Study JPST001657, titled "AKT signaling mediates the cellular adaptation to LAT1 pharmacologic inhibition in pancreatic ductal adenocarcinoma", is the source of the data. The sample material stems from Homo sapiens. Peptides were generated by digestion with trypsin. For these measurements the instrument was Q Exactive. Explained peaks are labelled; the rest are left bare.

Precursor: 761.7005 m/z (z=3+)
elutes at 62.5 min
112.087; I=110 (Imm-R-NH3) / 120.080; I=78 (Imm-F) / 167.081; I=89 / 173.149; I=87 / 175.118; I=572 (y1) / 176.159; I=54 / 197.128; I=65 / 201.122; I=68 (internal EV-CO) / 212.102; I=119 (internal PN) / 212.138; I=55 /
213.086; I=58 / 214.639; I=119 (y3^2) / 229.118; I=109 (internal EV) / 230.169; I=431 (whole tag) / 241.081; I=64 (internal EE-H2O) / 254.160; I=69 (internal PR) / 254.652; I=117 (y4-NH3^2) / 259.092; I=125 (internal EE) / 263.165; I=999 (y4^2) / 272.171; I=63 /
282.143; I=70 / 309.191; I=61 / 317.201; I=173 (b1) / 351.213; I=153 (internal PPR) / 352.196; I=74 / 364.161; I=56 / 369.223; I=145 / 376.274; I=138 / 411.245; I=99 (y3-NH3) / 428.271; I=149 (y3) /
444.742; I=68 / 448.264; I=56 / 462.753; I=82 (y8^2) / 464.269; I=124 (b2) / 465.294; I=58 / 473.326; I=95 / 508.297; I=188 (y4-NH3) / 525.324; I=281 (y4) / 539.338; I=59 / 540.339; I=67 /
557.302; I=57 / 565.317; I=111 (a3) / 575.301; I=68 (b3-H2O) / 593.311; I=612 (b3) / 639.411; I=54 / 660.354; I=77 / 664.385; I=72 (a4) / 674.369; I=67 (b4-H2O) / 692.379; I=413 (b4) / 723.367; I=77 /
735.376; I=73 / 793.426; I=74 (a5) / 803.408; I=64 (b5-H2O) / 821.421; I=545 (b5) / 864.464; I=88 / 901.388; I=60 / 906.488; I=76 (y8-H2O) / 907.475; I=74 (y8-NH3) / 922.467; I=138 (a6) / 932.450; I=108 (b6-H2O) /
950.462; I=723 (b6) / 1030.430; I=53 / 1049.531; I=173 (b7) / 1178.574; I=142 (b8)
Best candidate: (+229.16)-SFEVEEVET(+79.97)PNSTPPRR
Probability: 65%
Also possible: (+229.16)-SFEVEEVETPNST(+79.97)PPRR (prob. 30%)
Same sequence; the site is what is uncertain.
Protein: Septin-9 (SEPTIN9, Q9UHD8)
Protein's organism: Homo sapiens